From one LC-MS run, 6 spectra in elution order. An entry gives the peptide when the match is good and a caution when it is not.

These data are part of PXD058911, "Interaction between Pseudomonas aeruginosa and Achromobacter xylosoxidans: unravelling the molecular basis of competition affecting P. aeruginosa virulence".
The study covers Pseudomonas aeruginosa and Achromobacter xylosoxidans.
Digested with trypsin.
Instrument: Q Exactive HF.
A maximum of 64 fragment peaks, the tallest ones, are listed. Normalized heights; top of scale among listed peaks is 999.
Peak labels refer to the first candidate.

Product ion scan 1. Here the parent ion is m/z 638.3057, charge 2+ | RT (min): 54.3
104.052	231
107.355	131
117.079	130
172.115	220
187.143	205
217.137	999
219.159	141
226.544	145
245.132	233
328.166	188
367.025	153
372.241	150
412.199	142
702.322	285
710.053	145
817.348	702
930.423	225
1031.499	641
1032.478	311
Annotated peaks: y5 702.32, y6 817.35, b2 245.13, b3-H2O 328.17, a2 217.14, Imm-M 104.05
Call: MLTIDYNSYR - very likely, 90%
Calculated monoisotopic mass: 1274.5965 Da

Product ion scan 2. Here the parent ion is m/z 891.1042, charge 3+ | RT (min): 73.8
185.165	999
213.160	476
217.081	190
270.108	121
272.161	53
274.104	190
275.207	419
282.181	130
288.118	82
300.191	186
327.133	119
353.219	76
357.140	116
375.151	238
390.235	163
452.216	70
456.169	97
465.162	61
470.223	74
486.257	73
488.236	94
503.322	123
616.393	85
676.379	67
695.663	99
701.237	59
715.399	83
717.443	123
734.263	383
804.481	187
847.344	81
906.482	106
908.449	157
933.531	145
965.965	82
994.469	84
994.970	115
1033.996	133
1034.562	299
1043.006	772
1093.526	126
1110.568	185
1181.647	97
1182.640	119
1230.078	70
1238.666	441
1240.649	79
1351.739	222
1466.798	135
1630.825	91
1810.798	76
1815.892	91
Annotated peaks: none
Call: no peptide assigned

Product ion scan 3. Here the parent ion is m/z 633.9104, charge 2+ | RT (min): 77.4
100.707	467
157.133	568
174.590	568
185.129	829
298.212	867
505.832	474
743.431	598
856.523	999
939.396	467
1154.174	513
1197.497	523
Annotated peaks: y7 743.43, y8 856.52, b2 185.13, b3 298.21, a2 157.13
Call: ALLLLQANGLIK - very likely, 90%
Calculated monoisotopic mass: 1265.8071 Da

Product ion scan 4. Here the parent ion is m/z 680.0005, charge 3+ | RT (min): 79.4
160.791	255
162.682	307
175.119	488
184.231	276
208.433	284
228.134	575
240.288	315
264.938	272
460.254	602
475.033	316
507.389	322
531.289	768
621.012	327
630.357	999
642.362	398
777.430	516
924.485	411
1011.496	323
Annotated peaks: y1 175.12, y4 460.25, y5 531.29, y6 630.36, y7 777.43, y8 924.49, b2 228.13
Call: LNVVDADDGQSFFVAVADR - very likely, 90%
Calculated monoisotopic mass: 2036.9803 Da | Protein's organism: Alcaligenes xylosoxydans

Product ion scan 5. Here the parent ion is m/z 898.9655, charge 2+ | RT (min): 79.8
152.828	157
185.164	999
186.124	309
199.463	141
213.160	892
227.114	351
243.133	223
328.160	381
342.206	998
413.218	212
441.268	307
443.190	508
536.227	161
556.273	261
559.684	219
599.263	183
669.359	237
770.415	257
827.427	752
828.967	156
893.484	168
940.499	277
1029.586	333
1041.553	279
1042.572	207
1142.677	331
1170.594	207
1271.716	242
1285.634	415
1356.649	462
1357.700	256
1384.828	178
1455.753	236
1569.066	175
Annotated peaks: y2 227.11, y3 328.16, y4 443.19, y5 556.27, y6 669.36, y7 770.42, y8 827.43, y9 940.50, y10 1041.55, y11 1170.59, y12 1285.63, y13 1356.65, y14 1455.75, b2 213.16, b3 342.21, b4 441.27, a2 185.16, internal IE 243.13
Call: VIEVADETLGTLIDTHA - near certain, 99%
Calculated monoisotopic mass: 1795.9204 Da

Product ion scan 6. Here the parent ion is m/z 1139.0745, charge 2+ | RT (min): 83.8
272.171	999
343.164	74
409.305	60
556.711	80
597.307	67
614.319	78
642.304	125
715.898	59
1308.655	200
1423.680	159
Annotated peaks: y2 272.17, y6 614.32, y12 1308.66, y13 1423.68, b7 642.30
Call: IDAGGIDLVDPTLYGYAVGDPR - toss-up, 60% / none of these - toss-up, 40%